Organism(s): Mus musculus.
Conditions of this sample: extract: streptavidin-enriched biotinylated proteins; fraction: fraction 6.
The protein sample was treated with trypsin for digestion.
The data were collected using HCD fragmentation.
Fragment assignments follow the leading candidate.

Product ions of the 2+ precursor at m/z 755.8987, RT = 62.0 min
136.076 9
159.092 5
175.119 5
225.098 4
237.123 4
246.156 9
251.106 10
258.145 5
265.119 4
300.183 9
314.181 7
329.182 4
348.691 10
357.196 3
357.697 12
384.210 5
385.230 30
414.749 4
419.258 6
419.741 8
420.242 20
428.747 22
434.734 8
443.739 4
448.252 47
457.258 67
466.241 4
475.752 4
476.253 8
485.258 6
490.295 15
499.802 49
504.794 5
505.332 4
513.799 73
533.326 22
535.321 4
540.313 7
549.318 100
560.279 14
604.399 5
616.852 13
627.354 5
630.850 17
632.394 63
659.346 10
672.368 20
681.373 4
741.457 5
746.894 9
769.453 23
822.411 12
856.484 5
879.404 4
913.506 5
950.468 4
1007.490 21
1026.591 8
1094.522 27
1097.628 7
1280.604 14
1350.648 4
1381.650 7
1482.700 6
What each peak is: 251.106 is y2 | 879.404 is y8 | 420.242 is b1 | 533.326 is b2 | 632.394 is b3 | 769.453 is b4 | 856.484 is b5 | 428.747 is b5^2 | 913.506 is b6 | 457.258 is b6^2 | 1026.591 is b7 | 513.799 is b7^2 | 1097.628 is b8 | 549.318 is b8^2 | 630.850 is b9^2 | 681.373 is b10^2 | 419.741 is b5-H2O^2 | 448.252 is b6-H2O^2 | 504.794 is b7-H2O^2 | 540.313 is b8-H2O^2 | 672.368 is b10-H2O^2 | 505.332 is a2 | 604.399 is a3 | 741.457 is a4 | 746.894 is parent-H2O^2 | 225.098 is internal HS | 237.123 is internal YT-CO | 258.145 is internal SGL | 265.119 is internal YT | 329.182 is internal SGLA | 136.076 is imm. Y
Proposed sequence: [+304.2071]-DIVHSGLAYTM
Probability: 0.99
Bond coverage: 10 of 10
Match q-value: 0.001
Taxon: Mus musculus
Observed mass: 1509.783 Da
Stretches of unproven order: none
Apparently also in the isolation window: [+304.2071]-NAHSATTWSGQYVGGAEAR, charge 3, m/z 756.38; its peaks: 175.119 is y1 | 246.156 is y2 | 490.295 is b2 | 560.279 is y6 | 627.354 is b3 | 659.346 is y7 | 822.411 is y8 | 950.468 is y9 | 1007.490 is y10 | 1094.522 is y11 | 1280.604 is y12 | 1381.650 is y13 | 1482.700 is y14